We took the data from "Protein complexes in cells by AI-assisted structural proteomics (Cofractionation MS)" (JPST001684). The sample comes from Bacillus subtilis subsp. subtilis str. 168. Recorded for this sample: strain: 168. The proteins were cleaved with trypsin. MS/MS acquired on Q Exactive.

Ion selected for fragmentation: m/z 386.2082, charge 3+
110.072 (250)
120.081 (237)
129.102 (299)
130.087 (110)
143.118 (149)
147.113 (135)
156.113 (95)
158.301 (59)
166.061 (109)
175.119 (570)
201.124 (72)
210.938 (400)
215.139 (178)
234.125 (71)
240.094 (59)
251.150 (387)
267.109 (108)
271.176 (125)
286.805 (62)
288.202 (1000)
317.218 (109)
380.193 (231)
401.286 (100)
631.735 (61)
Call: IHEFNDIIR (confidence 99%)
PTMs: none; Formula: C52H81N15O15; Intensity explained: 60%; Bonds covered: 5 of 8; Species: Bacillus subtilis; Neutral mass: 1155.603 Da
Peaks accounted for: imm. H at 110.072, imm. F at 120.081, y1 at 175.119, b2 at 251.150, int(HE) at 267.109, y2-NH3 at 271.176, y2 at 288.202, b3 at 380.193, y3 at 401.286